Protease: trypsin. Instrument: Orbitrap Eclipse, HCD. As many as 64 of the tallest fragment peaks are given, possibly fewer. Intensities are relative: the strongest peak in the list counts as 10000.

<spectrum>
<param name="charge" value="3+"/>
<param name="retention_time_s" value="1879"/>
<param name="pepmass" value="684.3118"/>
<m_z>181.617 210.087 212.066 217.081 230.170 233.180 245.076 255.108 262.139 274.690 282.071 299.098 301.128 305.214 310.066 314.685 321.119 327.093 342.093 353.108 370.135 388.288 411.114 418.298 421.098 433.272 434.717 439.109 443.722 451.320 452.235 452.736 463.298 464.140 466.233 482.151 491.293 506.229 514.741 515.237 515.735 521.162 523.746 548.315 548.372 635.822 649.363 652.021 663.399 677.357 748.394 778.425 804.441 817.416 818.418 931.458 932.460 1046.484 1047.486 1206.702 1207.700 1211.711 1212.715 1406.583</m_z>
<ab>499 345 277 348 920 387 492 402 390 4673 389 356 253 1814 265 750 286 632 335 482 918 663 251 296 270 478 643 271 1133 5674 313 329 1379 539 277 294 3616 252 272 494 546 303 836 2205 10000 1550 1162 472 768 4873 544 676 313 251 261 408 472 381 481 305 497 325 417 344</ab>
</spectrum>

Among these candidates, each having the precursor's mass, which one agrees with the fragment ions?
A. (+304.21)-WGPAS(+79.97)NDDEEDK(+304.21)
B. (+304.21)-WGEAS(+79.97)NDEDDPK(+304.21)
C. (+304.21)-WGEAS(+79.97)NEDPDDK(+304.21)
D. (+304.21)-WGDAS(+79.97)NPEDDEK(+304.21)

B
Matches among the b and y ions: 4 for A, 9 for B, 6 for C and 3 for D.

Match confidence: 99%
Peaks accounted for: 217.081 -> int(DE-CO); 245.076 -> int(DE); 274.690 -> y2^2+; 305.214 -> intact tag; 451.320 -> y1; 463.298 -> a1; 491.293 -> b1; 548.315 -> b2; 548.372 -> y2; 649.363 -> a3; 663.399 -> y3; 677.357 -> b3; 748.394 -> b4; 778.425 -> y4; 817.416 -> b5-H3PO4; 818.418 -> b5-H3PO4 13C; 931.458 -> b6-H3PO4; 932.460 -> b6-H3PO4 13C; 1046.484 -> b7-H3PO4; 1047.486 -> b7-H3PO4 13C